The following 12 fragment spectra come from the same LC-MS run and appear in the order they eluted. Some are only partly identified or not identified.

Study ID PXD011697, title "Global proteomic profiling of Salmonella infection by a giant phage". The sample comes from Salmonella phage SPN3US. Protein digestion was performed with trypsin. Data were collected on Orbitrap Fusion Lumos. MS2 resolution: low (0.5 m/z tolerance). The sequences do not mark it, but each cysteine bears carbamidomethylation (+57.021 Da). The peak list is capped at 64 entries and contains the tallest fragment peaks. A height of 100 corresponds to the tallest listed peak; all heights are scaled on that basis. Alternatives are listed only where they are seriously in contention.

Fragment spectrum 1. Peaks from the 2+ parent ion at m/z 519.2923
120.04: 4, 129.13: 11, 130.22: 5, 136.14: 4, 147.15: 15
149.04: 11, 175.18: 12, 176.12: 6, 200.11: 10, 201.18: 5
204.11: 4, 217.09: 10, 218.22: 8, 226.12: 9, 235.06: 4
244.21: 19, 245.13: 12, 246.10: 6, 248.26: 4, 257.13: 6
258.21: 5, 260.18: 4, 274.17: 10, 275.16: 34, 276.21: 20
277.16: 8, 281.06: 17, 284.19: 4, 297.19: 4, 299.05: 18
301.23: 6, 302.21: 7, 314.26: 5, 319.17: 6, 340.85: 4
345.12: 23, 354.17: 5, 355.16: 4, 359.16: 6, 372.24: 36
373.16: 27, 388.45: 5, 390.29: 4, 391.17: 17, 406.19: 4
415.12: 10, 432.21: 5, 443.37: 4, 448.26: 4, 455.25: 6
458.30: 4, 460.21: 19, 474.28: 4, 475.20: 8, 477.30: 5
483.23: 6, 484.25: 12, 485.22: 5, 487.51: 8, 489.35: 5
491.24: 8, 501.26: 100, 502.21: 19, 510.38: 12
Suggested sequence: unknown

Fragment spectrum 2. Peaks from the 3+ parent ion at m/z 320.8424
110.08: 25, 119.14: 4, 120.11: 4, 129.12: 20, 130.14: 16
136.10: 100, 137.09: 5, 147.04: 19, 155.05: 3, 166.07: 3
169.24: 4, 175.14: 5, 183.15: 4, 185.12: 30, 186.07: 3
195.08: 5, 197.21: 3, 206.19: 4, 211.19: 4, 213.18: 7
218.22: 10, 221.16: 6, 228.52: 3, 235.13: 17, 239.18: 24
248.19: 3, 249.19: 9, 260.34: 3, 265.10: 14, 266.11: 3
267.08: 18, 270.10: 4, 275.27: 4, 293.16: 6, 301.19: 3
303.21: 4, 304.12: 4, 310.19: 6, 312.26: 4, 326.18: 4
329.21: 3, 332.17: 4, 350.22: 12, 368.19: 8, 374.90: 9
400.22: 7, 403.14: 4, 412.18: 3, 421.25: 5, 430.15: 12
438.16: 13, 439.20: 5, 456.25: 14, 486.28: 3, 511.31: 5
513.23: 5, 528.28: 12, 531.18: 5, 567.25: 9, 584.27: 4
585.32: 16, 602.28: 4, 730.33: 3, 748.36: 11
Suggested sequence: none found

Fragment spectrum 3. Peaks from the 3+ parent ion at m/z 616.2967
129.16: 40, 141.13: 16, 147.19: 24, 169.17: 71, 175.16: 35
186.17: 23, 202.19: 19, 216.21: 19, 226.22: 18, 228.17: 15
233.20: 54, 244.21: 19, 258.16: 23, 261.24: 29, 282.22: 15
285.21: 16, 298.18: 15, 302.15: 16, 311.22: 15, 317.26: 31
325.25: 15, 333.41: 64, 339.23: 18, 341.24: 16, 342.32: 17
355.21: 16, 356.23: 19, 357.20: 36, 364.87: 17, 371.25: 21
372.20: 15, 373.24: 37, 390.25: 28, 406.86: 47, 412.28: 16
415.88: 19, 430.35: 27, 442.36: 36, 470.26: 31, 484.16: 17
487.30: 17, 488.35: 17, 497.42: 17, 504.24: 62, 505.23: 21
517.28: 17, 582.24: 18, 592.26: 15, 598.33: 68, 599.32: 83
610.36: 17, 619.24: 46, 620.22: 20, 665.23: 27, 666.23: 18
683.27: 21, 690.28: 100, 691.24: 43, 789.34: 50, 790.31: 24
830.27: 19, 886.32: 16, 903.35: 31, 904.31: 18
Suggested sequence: no peptide assigned

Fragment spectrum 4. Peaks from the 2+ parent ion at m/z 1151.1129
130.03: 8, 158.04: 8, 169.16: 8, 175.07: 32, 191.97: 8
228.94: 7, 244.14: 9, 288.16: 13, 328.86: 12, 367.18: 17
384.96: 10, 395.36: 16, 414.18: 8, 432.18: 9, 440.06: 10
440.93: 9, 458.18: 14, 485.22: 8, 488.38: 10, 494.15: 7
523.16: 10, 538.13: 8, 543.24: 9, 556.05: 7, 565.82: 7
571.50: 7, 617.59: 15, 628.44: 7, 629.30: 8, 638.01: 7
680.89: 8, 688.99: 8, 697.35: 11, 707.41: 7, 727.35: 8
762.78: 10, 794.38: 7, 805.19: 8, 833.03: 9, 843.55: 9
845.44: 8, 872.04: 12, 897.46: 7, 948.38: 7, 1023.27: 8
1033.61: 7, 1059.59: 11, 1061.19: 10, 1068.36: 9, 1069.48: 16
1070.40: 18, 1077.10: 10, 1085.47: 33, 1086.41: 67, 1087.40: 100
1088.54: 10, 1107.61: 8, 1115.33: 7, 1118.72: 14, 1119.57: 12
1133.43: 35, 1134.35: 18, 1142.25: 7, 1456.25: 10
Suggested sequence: unidentified

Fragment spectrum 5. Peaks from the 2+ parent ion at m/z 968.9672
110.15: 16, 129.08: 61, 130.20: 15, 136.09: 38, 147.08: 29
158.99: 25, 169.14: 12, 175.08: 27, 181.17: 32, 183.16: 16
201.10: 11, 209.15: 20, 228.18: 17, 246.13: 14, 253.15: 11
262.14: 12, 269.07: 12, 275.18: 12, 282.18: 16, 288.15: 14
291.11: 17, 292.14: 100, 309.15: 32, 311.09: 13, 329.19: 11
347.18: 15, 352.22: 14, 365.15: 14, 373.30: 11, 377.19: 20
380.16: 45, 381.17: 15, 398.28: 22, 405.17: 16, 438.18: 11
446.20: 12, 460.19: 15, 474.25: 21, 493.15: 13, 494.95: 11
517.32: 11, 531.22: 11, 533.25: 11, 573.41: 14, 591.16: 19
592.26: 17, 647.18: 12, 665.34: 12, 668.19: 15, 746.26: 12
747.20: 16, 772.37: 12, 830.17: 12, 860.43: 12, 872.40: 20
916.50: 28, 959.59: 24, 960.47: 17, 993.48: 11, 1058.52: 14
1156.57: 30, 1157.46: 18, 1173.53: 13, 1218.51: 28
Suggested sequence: no reliable match

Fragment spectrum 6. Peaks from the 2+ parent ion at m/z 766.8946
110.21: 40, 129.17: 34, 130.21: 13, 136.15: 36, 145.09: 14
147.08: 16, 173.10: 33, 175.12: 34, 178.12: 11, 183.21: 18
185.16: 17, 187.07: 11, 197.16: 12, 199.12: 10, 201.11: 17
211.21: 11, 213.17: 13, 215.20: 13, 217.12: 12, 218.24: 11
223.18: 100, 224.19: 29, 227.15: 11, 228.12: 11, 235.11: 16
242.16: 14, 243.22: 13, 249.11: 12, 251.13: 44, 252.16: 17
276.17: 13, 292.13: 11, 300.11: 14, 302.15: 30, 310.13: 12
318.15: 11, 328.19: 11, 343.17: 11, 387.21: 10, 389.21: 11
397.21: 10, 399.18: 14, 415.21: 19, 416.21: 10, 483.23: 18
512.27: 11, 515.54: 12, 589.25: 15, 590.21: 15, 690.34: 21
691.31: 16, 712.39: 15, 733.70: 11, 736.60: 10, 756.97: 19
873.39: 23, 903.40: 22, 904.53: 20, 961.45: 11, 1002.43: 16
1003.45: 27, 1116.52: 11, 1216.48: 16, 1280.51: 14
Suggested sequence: ESTHGYLKSLGANR
How sure: 40%
Runners-up: none in contention
Explained peaks: 110.21 is immonium H, 136.15 is immonium Y, 175.12 is y(1)+, 1003.45 is b(9)+, 300.11 is b(3)-H2O+, 399.18 is y(4)-H2O+, 217.12 is b(2)+, 318.15 is b(3)+, 1116.52 is b(10)+, 343.17 is y(3)-NH3+, 512.27 is b(5)+, 199.12 is b(2)-H2O+

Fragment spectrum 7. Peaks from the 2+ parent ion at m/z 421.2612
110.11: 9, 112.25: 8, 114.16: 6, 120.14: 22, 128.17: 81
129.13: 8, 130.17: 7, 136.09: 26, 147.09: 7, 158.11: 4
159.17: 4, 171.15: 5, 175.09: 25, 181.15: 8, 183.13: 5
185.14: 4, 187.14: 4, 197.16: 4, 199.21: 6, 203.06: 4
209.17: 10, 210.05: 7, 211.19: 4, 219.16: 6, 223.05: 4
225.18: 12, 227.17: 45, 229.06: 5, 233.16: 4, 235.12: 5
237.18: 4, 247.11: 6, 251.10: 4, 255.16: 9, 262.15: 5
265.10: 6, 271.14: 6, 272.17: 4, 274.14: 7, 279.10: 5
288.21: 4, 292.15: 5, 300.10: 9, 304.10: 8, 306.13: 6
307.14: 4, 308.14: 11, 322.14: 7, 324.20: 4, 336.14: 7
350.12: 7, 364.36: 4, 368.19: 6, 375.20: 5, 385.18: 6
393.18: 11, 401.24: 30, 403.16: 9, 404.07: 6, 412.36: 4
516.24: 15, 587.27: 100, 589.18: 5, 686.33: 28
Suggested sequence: not identified

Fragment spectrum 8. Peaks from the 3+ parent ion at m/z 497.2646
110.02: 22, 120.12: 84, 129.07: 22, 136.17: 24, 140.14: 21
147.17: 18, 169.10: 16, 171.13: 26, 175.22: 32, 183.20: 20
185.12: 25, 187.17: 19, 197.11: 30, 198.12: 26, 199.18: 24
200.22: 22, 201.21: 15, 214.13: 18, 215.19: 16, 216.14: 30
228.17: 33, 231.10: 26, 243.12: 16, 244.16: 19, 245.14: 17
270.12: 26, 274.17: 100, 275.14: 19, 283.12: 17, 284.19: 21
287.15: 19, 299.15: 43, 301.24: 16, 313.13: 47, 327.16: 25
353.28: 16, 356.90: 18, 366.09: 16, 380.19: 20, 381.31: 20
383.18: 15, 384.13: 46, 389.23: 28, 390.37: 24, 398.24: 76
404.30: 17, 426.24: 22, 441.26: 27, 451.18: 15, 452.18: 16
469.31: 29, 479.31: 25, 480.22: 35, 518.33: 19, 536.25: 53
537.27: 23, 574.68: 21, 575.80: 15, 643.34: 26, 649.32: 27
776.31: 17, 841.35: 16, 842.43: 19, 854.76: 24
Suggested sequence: KHLAFDELFDVR
How sure: 95%
Runners-up: none in contention
Residues whose order the peaks leave open: K1-F5
Explained peaks: 274.17 is y(2)+, 120.12 is immonium F, 536.25 is y(4)+, 299.15 is b(5)++, 175.22 is y(1)+, 389.23 is y(3)+, 649.32 is y(5)+, 537.27 is y(4)+ 13C, 110.02 is immonium H, 356.90 is b(6)++, 841.35 is b(7)+

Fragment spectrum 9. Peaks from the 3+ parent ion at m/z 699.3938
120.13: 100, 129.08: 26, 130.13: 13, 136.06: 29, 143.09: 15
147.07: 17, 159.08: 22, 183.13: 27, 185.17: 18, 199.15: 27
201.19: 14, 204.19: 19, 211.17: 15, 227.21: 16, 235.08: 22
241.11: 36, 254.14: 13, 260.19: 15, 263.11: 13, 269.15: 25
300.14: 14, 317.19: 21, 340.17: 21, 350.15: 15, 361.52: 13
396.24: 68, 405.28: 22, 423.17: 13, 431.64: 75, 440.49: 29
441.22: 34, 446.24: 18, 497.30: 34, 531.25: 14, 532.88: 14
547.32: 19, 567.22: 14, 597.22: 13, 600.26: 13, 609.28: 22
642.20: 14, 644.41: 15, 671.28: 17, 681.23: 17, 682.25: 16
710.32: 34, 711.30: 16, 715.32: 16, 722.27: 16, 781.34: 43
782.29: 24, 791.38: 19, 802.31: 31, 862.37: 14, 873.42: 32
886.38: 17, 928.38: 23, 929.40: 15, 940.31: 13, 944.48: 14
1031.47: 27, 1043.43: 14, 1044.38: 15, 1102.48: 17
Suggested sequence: none found

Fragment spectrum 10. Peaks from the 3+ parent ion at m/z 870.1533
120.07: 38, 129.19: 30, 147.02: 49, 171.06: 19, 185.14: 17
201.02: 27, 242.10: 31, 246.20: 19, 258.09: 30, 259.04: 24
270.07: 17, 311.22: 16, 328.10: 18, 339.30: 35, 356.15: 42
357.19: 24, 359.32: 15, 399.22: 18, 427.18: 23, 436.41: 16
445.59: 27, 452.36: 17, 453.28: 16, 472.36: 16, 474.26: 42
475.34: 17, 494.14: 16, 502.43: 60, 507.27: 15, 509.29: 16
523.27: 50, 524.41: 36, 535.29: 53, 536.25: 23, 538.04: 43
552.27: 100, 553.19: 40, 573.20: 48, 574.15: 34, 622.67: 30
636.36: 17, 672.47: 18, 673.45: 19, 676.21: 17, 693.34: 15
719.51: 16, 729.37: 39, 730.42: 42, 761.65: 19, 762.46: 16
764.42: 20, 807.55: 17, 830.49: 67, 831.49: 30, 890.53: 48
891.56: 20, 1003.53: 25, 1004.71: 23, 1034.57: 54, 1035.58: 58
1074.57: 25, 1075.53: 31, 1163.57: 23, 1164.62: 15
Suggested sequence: not identified

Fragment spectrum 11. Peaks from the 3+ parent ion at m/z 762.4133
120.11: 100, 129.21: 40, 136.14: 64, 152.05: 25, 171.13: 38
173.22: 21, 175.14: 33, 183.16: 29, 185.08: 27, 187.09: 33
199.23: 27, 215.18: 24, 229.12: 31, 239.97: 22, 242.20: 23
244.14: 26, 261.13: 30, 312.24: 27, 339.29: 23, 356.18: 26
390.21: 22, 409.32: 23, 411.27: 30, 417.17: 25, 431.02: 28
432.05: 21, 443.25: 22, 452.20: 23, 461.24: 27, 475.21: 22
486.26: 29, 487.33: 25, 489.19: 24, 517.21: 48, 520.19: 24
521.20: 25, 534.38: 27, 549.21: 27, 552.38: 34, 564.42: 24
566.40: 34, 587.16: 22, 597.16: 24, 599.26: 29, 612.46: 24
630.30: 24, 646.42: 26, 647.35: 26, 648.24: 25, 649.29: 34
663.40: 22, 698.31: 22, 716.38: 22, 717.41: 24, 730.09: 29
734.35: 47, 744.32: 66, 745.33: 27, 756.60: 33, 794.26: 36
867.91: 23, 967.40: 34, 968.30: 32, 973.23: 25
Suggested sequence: unassigned

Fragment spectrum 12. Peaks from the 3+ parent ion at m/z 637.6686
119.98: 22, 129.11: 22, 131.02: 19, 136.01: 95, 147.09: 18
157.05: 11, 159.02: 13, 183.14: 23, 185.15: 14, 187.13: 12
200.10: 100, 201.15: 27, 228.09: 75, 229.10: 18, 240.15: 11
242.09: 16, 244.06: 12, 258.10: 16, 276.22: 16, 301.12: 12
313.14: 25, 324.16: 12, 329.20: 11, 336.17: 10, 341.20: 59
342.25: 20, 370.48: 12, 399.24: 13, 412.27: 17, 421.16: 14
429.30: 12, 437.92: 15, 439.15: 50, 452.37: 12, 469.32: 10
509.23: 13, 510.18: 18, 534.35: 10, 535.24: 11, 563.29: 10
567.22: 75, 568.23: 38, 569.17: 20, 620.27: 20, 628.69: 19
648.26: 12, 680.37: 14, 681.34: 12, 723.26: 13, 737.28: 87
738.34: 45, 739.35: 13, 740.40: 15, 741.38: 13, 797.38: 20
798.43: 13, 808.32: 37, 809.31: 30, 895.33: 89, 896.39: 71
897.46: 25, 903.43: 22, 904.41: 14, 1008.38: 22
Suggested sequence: no confident match